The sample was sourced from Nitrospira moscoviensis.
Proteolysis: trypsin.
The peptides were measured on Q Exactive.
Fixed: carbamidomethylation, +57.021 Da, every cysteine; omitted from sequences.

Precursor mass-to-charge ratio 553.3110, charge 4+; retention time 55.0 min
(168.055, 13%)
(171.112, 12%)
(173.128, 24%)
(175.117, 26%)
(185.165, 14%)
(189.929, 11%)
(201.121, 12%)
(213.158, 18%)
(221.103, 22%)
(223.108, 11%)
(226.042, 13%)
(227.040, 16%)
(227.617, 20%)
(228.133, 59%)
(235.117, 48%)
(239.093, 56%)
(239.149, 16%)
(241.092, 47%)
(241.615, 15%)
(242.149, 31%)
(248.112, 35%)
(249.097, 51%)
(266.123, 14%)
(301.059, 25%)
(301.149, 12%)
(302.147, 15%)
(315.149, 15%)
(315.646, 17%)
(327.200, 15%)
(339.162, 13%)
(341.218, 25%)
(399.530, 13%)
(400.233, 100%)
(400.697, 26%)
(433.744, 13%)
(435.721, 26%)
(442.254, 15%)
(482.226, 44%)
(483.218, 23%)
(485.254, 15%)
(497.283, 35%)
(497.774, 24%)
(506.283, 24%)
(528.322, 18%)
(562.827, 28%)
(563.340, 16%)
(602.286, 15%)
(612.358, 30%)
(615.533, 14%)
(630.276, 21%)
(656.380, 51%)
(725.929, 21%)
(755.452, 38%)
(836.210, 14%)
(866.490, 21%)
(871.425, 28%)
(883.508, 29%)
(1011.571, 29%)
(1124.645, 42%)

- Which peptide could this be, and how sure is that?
  QHPHFLGAVVLQQVQKPAGR
Confidence: very high, 99%

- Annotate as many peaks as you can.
  y1 +R (175.117), y4 +PAG (400.233), y5 +K (528.322), y6 +Q (656.380), y7 +V (755.452), y8 +Q (883.508), y8²⁺ (442.254), y9 +Q (1011.571), y9²⁺ (506.283), y10 +L (1124.645), y10²⁺ (562.827), y11²⁺ +V (612.358), y14²⁺ +GAV (725.929), b2 +QH (266.123), y8-NH3 (866.490), y8-NH3²⁺ (433.744), y9-NH3²⁺ (497.774), b2-H2O (248.112), b2-NH3 (249.097), b4-H2O (482.226), b4-NH3 (483.218), b4-H2O²⁺ (241.615), b5-NH3 (630.276), b5-H2O²⁺ (315.149), b5-NH3²⁺ (315.646), b7-NH3²⁺ (400.697), b8-NH3 (871.425), b8-H2O²⁺ (435.721), b9-H2O²⁺ (485.254), LG internal (171.112), VL-CO internal (185.165), VL internal (213.158), QV internal (228.133), HP internal (235.117), LQ internal (242.149), GAVV internal (327.200), VLQ internal (341.218)

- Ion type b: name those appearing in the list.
  b2.